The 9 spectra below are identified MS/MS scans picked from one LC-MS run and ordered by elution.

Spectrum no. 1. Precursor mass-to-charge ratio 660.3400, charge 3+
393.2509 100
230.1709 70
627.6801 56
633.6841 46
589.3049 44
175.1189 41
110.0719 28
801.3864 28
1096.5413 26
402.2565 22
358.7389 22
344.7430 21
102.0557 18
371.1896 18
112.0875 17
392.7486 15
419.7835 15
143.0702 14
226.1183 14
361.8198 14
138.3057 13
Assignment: [TMT6plex]-K[TMT6plex]ES[Phospho]PPTPDQGAASR
Confidence: 85%
Could also be: another sequence or form (15%)
Annotated peaks:
393.2509 b(3)-98^2+
230.1709 whole tag
627.6801 prec-98^3+
589.3049 y(6)
175.1189 y(1)
801.3864 y(8)
1096.5413 y(11)
358.7389 b(2)^2+
102.0557 E immonium
112.0875 R-17 immonium

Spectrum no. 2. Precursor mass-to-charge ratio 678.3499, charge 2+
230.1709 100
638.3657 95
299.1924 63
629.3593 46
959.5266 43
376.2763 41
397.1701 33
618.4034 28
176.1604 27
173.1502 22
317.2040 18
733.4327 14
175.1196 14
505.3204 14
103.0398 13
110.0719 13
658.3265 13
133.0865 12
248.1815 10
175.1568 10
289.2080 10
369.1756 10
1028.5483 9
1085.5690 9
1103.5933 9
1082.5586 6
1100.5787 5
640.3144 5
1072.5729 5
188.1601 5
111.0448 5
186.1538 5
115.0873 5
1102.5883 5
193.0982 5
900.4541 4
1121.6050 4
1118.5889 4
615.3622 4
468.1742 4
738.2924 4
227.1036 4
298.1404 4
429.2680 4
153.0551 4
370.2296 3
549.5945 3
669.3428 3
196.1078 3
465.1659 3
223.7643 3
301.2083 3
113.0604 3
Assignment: [TMT6plex]-S[Phospho]PEDLEK[TMT6plex]
Confidence: 99%
Annotated peaks:
230.1709 whole tag
629.3593 prec-98^2+
959.5266 y(6)
376.2763 y(1)
397.1701 b(1)
618.4034 y(3)
733.4327 y(4)
505.3204 y(2)
369.1756 a(1)
640.3144 b(4)-98
738.2924 b(4)
669.3428 prec-18^2+

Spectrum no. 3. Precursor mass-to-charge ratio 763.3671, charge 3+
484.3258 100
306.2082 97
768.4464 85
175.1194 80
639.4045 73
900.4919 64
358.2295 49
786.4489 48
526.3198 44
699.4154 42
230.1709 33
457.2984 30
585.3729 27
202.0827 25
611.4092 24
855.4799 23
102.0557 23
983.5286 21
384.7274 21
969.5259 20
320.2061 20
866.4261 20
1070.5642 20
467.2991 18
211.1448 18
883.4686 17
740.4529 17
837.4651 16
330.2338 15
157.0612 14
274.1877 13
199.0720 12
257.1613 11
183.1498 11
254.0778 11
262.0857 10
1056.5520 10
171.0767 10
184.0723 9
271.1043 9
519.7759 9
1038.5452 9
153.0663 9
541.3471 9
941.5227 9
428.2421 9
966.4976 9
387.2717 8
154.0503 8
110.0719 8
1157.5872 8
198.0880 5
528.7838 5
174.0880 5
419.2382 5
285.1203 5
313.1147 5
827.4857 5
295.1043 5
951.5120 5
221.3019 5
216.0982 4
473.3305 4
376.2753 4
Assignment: [TMT6plex]-QVS[Phospho]LESNSSM[Oxidation]NSNTPLVR
Confidence: 99%
Annotated peaks:
484.3258 y(4)
768.4464 b(5)-98
175.1194 y(1)
639.4045 b(4)-98
900.4919 y(8)
358.2295 b(1)
786.4489 y(7)
526.3198 b(3)-98
699.4154 y(6)
230.1709 whole tag
457.2984 b(2)
585.3729 y(5)
202.0827 int. SN
855.4799 b(6)-98
102.0557 E immonium
983.5286 y(9)-64
969.5259 b(7)-98
866.4261 b(5)
1070.5642 y(10)-64
467.2991 y(4)-17
211.1448 int. PL
883.4686 y(8)-17
330.2338 a(1)
274.1877 y(2)
257.1613 y(2)-17
183.1498 int. PL-28
262.0857 int. M[Oxidation]N
1056.5520 b(8)-98
184.0723 int. SN-18
387.2717 y(3)
1157.5872 y(11)-64
198.0880 int. NT-18
174.0880 int. SN-28
216.0982 int. NT

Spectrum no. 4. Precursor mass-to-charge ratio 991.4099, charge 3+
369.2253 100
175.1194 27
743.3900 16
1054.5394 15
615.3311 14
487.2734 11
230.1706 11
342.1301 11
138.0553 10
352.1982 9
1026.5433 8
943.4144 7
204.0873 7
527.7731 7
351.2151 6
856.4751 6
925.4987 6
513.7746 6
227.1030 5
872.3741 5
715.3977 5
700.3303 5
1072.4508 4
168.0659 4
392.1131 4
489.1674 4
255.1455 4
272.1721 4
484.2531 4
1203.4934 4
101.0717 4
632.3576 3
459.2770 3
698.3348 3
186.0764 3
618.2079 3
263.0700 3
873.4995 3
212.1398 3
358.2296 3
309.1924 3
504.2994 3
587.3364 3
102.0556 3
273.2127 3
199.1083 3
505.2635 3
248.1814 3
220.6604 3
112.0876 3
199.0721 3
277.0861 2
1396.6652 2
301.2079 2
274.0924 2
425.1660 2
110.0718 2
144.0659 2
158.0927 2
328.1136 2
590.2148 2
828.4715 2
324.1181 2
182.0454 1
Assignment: [TMT6plex]-AGEQQLS[Phospho]EPEDM[Oxidation]EMEAGDTDDPPR
Confidence: 90%
Could also be: [TMT6plex]-AGEQQLS[Phospho]EPEDMEM[Oxidation]EAGDTDDPPR (5%)
Annotated peaks for the first candidate:
369.2253 y(3)
175.1194 y(1)
743.3900 b(5)
1054.5394 b(8)-98
615.3311 b(4)
487.2734 b(3)
230.1706 whole tag
342.1301 int. PED
352.1982 y(3)-17
943.4144 y(9)
351.2151 y(3)-18
856.4751 b(6)
925.4987 b(7)-98
227.1030 int. EP
872.3741 y(8)
715.3977 a(5)
700.3303 y(6)
1072.4508 y(10)
392.1131 int. EDM[Oxidation]
489.1674 int. PEDM[Oxidation]
255.1455 y(2)-17
272.1721 y(2)
484.2531 y(4)
1203.4934 y(11)
101.0717 Q immonium
459.2770 a(3)
618.2079 int. PEDM[Oxidation]E
263.0700 int. DM[Oxidation]
358.2296 b(2)
587.3364 a(4)
102.0556 E immonium
273.2127 a(1)
199.1083 int. EP-28
112.0876 R-17 immonium
277.0861 int. M[Oxidation]E
301.2079 b(1)
425.1660 int. DDPP
158.0927 y(1)-17
328.1136 int. DDP
324.1181 int. PED-18

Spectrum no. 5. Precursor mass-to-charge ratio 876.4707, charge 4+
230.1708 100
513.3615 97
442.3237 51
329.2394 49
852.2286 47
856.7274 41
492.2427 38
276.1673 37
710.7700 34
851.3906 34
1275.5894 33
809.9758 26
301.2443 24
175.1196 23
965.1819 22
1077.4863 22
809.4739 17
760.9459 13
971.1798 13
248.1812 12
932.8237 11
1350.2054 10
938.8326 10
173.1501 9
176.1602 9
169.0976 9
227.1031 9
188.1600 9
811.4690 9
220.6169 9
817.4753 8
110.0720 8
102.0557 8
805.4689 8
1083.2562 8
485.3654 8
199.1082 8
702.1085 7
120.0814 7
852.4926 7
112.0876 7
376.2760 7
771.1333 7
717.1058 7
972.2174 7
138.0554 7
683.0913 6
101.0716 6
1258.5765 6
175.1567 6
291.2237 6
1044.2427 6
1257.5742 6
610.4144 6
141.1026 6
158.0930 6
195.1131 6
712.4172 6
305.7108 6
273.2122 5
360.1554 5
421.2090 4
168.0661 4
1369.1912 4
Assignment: [TMT6plex]-VLAPPPEEAQK[TMT6plex]AK[TMT6plex]T[Phospho]PTPEPFDSETR
Confidence: 98%
Annotated peaks:
230.1708 whole tag
513.3615 b(3)
442.3237 b(2)
329.2394 b(1)
492.2427 y(4)
276.1673 y(2)
851.3906 y(7)
1275.5894 y(11)
301.2443 a(1)
175.1196 y(1)
1077.4863 y(9)
169.0976 int. AP
227.1031 int. PE
102.0557 E immonium
485.3654 a(3)
199.1082 int. PT
120.0814 F immonium
112.0876 R-17 immonium
683.0913 b(13)^3+
101.0716 Q immonium
1258.5765 y(11)-18 isotope
1257.5742 y(11)-18
610.4144 b(4)
141.1026 int. AP-28
158.0930 y(1)-17
195.1131 int. PP
360.1554 int. PFD
421.2090 int. PPPE

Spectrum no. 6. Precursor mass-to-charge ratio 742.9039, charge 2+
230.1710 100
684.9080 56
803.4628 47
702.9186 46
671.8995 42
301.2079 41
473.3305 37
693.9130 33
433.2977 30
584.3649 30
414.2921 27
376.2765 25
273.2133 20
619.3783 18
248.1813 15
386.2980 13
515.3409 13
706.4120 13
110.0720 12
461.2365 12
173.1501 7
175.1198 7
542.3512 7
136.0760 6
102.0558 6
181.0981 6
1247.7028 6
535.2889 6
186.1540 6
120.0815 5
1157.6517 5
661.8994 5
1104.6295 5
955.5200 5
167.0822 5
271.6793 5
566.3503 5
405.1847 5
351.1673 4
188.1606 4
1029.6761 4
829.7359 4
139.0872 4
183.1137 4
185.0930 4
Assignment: [TMT6plex]-ALTS[Phospho]PSWGK[TMT6plex]
Confidence: 99%
Annotated peaks:
230.1710 whole tag
803.4628 y(5)
301.2079 b(1)
693.9130 prec-98^2+
433.2977 y(2)
584.3649 b(4)-98
414.2921 b(2)
376.2765 y(1)
273.2133 a(1)
619.3783 y(3)
386.2980 a(2)
515.3409 b(3)
706.4120 y(4)
167.0822 int. PS-18
185.0930 int. PS

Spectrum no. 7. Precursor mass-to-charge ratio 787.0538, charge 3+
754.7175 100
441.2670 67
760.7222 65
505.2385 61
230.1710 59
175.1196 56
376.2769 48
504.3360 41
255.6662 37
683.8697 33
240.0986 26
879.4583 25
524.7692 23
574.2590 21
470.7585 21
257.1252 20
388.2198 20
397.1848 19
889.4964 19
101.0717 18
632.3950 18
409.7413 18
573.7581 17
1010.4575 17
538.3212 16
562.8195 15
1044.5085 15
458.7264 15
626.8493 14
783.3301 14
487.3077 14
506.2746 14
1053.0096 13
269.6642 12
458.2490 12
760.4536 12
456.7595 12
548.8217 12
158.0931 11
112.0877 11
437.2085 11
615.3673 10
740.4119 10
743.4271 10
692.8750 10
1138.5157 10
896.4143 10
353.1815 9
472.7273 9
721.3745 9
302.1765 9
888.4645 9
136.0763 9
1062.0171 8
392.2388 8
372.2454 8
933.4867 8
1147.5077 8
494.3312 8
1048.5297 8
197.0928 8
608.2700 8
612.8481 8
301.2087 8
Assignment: [TMT6plex]-AAS[Phospho]PPAS[Phospho]ASDLIEQQQK[TMT6plex]
Confidence: 98%
Annotated peaks:
441.2670 b(3)-98
230.1710 whole tag
376.2769 y(1)
504.3360 y(2)
889.4964 y(5)
101.0717 Q immonium
632.3950 y(3)
538.3212 b(4)-98
487.3077 y(2)-17
760.4536 y(4)
615.3673 y(3)-17
743.4271 y(4)-17
372.2454 b(2)
301.2087 b(1)

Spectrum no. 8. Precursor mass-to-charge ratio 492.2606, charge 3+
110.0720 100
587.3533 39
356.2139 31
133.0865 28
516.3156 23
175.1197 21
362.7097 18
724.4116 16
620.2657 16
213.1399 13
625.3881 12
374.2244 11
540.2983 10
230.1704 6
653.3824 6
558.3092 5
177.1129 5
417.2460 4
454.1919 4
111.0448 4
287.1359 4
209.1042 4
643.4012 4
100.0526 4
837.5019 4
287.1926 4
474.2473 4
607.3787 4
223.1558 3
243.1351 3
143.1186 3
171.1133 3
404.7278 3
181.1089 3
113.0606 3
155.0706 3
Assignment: [TMT6plex]-GS[Phospho]PSLHAVLER
Confidence: 95%
Annotated peaks:
110.0720 H immonium
587.3533 y(5)
356.2139 b(2)-98
516.3156 y(4)
175.1197 y(1)
362.7097 y(6)^2+
724.4116 y(6)
620.2657 b(4)-18
540.2983 b(4)-98
230.1704 whole tag
653.3824 b(5)-98
417.2460 y(3)
454.1919 b(2)
287.1359 y(2)-17
209.1042 int. HA
837.5019 y(7)
287.1926 b(1)
243.1351 int. LE
143.1186 int. AV-28
171.1133 int. AV
181.1089 int. HA-28

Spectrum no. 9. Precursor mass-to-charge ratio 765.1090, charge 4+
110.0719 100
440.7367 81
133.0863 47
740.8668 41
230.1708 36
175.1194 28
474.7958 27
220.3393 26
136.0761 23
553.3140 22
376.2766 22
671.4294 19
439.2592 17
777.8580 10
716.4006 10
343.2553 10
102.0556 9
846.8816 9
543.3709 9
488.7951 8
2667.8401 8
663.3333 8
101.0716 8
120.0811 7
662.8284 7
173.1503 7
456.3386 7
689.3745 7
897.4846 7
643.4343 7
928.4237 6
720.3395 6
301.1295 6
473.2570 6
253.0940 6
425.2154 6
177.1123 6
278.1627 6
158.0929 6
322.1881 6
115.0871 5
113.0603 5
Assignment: [TMT6plex]-LLSQHS[Phospho]VEYHDDELSDLRGESYR
Confidence: 99%
Annotated peaks:
110.0719 H immonium
440.7367 y(7)^2+
230.1708 whole tag
175.1194 y(1)
136.0761 Y immonium
553.3140 b(8)-98^2+
671.4294 b(4)
439.2592 b(6)-98^2+
777.8580 y(13)^2+
343.2553 b(1)
102.0556 E immonium
543.3709 b(3)
488.7951 b(7)-98^2+
663.3333 y(11)^2+ isotope
101.0716 Q immonium
662.8284 y(11)^2+
456.3386 b(2)
643.4343 a(4)
720.3395 y(12)^2+
301.1295 int. YH
253.0940 int. HD
425.2154 y(3)
158.0929 y(1)-17

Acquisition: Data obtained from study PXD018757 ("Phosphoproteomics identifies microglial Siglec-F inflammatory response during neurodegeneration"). This sample is of Mus musculus origin. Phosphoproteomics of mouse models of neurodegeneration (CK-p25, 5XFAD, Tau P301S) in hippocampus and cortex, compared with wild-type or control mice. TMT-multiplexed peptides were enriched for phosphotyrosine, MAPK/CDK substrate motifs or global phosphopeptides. The digestion used trypsin. Frag. method: HCD.